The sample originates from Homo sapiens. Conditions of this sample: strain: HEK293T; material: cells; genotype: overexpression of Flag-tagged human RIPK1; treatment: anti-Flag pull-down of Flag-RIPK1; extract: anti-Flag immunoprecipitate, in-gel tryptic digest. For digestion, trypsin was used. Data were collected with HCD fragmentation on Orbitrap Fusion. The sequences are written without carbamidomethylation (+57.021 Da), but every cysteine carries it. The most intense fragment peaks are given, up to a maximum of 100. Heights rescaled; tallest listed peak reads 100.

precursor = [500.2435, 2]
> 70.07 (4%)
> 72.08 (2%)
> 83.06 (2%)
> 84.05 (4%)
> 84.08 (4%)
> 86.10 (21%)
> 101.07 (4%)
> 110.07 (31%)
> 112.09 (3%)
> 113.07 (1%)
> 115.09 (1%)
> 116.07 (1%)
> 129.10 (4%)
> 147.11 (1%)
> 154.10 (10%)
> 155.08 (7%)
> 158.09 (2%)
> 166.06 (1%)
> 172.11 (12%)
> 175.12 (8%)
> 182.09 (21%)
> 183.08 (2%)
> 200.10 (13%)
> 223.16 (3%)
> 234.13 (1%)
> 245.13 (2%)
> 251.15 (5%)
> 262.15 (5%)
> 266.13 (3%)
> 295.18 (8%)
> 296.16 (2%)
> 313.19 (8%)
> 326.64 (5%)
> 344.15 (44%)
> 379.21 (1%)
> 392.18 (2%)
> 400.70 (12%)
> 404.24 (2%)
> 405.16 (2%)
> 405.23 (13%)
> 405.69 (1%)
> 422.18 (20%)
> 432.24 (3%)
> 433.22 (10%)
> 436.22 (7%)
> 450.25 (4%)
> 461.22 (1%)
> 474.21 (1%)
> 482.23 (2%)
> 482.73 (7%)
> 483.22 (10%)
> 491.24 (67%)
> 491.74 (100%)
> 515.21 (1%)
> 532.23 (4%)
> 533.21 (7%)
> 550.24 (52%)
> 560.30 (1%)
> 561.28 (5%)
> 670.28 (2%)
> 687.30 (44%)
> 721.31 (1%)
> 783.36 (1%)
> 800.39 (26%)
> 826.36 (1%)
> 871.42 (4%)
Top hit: QALHQCSR [0.99]
Formula: C39H66N16O13S
Matched intensity: 87%
Bonds covered: 7 of 7
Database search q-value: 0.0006
Organism: Homo sapiens
Neutral mass: 998.472 Da
Peptide ends: one end was not made by the enzyme
Residues the ladder does not order: none
Peak identities: 491.74: precursor-NH3++ | 491.24: precursor-H2O++ | 550.24: y_4 | 344.15: y_5++ | 687.30: y_5 | 110.07: imm(H) | 800.39: y_6 | 86.10: imm(L/I) | 182.09: b_2-H2O | 422.18: y_3 | 200.10: b_2 | 400.70: y_6++ | 172.11: a_2 | 433.22: b_4-NH3 | 175.12: y_1 | 295.18: b_3-H2O | 313.19: b_3 | 533.21: y_4-NH3 | 436.22: y_7++ | 251.15: internal LH | 262.15: y_2 | 561.28: b_5-NH3 | 101.07: a_1 | 532.23: y_4-H2O | 450.25: b_4 | 84.05: imm(Q-NH3) | 871.42: y_7 | 266.13: internal HQ | 112.09: imm(R-NH3) | 432.24: b_4-H2O | 223.16: internal LH-CO | 670.28: y_5-NH3 | 158.09: y_1-NH3 | 183.08: b_2-NH3 | 245.13: y_2-NH3 | 405.16: y_3-NH3 | 392.18: y_6-NH3++ | 379.21: internal LHQ | 560.30: b_5-H2O | 783.36: y_6-NH3 | 721.31: b_6-NH3